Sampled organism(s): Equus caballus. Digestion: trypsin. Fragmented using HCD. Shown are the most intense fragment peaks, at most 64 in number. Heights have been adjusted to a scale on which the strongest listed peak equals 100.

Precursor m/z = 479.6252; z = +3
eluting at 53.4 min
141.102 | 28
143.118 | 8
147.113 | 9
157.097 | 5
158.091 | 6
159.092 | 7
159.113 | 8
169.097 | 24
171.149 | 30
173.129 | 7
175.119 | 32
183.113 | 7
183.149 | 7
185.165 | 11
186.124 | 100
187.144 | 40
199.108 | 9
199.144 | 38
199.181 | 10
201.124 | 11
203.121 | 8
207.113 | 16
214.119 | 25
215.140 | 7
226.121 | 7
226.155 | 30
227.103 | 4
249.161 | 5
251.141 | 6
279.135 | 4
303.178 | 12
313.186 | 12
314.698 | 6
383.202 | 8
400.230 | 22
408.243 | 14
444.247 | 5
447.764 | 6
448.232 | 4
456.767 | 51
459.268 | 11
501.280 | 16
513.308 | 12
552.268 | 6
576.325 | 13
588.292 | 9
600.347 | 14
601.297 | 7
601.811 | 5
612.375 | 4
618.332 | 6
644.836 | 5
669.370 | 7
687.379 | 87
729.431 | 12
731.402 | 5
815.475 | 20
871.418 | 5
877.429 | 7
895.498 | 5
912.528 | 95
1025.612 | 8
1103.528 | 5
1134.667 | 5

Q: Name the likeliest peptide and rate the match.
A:
1. NVVVIPKSVTPQR, 0.99

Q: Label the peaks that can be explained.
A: y1-NH3 = 158.091, internal-VV-CO = 171.149, internal-VT-CO = 173.129, y1 = 175.119, internal-VT-H2O = 183.113, a2 = 186.124, internal-TP = 199.108, internal-VV = 199.144, internal-VT = 201.124, b2 = 214.119, internal-PK = 226.155, y4++ = 251.141, y2 = 303.178, b3 = 313.186, y3-NH3 = 383.202, y3 = 400.230, y7++ = 408.243, y8-H2O++ = 447.764, y8++ = 456.767, y4 = 501.280, y9++ = 513.308, y5 = 600.347, y11++ = 612.375, y6-H2O = 669.370, y6 = 687.379, y7 = 815.475, y8-NH3 = 895.498, y8 = 912.528, y9 = 1025.612

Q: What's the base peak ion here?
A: The signal at m/z 186.124 is annotated a2: the first 2 residues (NV), charge 1+, minus CO.

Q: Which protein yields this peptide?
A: Aldo-keto reductase family 1 member B1 (AKR1B1, A0A3Q2HCD2), residues 290 to 302; number of other genes with the same peptide: 1.